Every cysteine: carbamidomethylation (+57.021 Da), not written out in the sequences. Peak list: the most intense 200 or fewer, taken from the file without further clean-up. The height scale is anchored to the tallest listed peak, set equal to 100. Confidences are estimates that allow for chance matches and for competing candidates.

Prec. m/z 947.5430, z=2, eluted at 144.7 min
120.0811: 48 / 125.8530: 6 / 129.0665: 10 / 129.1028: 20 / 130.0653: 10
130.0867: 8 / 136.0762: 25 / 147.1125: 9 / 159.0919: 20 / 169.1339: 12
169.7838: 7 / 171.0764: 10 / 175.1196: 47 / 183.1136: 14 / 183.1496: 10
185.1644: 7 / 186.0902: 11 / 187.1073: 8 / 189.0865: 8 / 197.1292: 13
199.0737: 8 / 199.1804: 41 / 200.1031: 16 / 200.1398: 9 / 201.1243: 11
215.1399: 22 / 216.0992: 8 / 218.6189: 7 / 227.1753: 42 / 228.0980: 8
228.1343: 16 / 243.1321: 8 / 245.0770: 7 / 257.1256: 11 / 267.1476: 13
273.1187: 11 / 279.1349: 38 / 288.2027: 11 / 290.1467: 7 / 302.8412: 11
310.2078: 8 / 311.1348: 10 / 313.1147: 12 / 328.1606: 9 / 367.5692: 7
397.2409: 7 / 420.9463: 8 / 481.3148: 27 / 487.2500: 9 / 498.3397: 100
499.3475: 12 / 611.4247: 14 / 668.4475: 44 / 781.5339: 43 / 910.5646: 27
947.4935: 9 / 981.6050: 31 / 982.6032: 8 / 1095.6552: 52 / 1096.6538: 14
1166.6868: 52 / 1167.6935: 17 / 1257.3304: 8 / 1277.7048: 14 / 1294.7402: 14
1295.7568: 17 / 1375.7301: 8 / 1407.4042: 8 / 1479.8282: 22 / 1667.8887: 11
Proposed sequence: ILTSGQQANAELGLPLLR - 99%
Modifications: none; Molecular formula: C83H144N24O26; Monoisotopic mass: 1893.0684 Da; Cleavages seen: 13 of 17; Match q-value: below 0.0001; Taxon: Proteus mirabilis; Observed mass: 1893.071 Da; Residues whose order the peaks leave open: T3-S4, G5-Q6, P15-L16
Fragment annotation: 171.0764 int. TS-H2O, 175.1196 y1, 189.0865 int. TS, 197.1292 int. LT-H2O, 199.1804 a2, 200.1031 int. QA, 215.1399 int. LT, 227.1753 b2, 243.1321 int. EL, 257.1256 int. QQ, 273.1187 int. SGQ, 288.2027 y2, 310.2078 b3-H2O, 328.1606 int. QQA, 397.2409 b4-H2O, 481.3148 y4-NH3, 498.3397 y4, 499.3475 y4 iso1, 611.4247 y5, 668.4475 y6, 781.5339 y7, 910.5646 y8, 981.6050 y9, 982.6032 y9 iso1, 1095.6552 y10, 1096.6538 y10 iso1, 1166.6868 y11, 1167.6935 y11 iso1, 1277.7048 y12-NH3, 1294.7402 y12, 1479.8282 y14, 1667.8887 y16

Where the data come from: The study's record names Candida albicans and Proteus mirabilis HI4320. Recorded for this sample: strain: HI4320; medium: KBM cell culture medium; treatment: none (unconditioned medium); time: 5 h. Protease used: trypsin. Acquisition was done on Q Exactive HF.